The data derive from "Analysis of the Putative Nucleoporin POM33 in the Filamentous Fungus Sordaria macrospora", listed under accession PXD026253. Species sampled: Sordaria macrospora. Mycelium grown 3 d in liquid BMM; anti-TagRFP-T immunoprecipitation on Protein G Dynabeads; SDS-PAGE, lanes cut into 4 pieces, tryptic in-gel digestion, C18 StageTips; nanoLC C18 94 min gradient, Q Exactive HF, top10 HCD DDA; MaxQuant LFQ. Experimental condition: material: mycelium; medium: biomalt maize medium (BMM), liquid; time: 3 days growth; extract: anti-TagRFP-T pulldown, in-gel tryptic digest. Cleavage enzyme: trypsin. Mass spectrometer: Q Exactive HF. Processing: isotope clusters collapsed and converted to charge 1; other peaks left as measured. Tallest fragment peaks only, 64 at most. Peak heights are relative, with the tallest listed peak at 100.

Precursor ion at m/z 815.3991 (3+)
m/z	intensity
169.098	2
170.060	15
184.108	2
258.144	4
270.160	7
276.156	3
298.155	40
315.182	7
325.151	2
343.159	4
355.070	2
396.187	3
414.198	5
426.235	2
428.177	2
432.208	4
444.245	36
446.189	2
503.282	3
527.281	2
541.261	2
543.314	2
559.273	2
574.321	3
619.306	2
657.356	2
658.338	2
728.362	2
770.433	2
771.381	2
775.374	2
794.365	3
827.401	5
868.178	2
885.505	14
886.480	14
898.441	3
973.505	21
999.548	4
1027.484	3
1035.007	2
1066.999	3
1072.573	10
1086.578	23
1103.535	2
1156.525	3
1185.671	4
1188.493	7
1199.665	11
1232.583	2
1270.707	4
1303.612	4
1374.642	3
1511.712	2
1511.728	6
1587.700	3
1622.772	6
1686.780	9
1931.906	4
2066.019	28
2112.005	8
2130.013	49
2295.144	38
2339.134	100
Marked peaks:
y2-H2O: 258.144
y2: 276.156
b2-NH3: 298.155
b2: 315.182
y4-H2O: 426.235
y4: 444.245
y5: 543.314
PTTTFA internal: 619.306
y6: 657.356
y7: 770.433
y10: 1103.535
y11: 1232.583
y12: 1303.612
y13: 1374.642
y14: 1511.712
y18: 1931.906
y20-CH4SO: 2066.019
y20-H2O: 2112.005
y20: 2130.013
Peptide matches:
#1 WKPTTTFAHAAEEGM(+15.99)LNVPAEK	high
Modifications: oxidation on M15 | Calculated monoisotopic mass: 2443.1842 Da | Precursor mass error: -3.6 ppm | Cleavages seen: 12 of 21 | From protein: Major facilitator superfamily (MFS) profile domain-containing protein (SMACR_06024, A0A8S8ZBG8) | Position in protein: 532-553 | Taxon: Sordaria macrospora